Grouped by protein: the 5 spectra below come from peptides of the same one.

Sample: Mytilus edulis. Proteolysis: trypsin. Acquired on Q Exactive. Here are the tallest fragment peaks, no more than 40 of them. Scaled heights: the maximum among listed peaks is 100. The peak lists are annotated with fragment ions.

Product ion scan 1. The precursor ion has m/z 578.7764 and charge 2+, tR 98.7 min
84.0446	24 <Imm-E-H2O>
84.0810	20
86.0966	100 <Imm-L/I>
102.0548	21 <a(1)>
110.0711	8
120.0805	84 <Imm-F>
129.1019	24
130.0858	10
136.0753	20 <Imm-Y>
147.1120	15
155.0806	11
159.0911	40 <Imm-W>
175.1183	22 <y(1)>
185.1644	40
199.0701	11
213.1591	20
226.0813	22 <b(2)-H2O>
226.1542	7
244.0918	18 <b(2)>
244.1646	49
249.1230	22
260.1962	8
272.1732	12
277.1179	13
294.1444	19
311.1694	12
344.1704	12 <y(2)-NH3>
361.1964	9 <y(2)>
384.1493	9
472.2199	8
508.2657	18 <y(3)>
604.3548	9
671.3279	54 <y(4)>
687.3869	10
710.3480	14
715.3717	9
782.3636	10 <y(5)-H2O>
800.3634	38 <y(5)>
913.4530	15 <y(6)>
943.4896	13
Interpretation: ENIEYFWR
Chance of being right: 99%

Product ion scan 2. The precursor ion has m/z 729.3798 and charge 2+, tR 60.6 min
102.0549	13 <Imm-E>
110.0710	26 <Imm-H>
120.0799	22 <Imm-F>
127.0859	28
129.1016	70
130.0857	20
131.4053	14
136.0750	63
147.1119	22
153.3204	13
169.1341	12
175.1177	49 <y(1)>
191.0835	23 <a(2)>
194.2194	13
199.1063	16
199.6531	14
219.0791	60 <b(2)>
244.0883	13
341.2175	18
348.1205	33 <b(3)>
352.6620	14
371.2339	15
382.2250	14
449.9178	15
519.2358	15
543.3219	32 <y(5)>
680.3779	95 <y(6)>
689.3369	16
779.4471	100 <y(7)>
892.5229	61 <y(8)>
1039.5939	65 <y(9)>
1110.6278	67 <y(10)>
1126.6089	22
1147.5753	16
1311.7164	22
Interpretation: M[Oxidation]AEAFIVHSAPIR
Chance of being right: 99%

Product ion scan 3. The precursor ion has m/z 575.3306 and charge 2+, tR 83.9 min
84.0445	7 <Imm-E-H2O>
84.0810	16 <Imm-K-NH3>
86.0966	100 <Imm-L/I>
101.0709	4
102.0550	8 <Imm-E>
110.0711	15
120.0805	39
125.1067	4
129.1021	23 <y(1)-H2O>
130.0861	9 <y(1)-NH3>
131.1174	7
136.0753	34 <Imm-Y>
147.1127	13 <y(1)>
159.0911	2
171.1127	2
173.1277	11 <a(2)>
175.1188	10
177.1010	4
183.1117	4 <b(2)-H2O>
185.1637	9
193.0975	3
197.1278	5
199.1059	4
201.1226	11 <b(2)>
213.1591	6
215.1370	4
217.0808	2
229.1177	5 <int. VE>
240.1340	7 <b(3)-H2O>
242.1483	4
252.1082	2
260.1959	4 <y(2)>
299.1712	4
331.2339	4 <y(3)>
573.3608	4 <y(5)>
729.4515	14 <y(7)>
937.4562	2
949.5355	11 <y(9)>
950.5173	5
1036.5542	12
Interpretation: LSGYGVELAIK
Chance of being right: 99%

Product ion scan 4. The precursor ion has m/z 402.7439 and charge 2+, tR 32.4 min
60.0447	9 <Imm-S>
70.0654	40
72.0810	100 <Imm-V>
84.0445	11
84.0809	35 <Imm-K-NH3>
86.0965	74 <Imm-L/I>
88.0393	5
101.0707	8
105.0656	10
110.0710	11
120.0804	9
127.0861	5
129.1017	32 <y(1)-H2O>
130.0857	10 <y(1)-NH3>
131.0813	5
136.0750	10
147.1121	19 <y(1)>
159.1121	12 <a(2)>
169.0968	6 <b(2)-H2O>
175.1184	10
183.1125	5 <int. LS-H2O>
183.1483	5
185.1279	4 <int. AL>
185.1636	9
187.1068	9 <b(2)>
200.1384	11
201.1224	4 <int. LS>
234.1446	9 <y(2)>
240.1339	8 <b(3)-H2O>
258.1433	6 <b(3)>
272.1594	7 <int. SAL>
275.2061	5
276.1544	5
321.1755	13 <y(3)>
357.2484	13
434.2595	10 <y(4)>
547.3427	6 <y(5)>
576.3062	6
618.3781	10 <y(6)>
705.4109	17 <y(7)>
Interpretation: VSALLSSK
Chance of being right: 99%

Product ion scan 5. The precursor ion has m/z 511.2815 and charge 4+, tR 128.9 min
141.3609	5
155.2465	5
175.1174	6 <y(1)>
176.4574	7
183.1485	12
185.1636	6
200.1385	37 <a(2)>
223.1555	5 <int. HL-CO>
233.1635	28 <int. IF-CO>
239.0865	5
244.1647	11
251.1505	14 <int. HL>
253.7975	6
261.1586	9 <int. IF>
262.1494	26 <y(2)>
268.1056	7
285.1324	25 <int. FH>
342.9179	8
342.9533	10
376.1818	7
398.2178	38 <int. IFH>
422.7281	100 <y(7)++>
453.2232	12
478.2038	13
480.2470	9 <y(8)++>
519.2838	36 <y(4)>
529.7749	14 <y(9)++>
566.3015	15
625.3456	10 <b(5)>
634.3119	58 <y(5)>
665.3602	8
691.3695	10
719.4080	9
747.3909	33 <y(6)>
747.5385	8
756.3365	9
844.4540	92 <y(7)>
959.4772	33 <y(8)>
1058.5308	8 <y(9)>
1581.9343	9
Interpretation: NIFHLVFIVDPLDKESR
Chance of being right: 99%

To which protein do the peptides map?
HUGT (MEDL_42538, A0A8S3T7P7).

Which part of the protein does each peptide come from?
ENIEYFWR (22-29), LSGYGVELAIK (197-207), NIFHLVFIVDPLDKESR (450-466), MAEAFIVHSAPIR (471-483), VSALLSSK (897-904).

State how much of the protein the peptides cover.
Of the 1215 residues in the protein, the peptides cover 57, or 5%.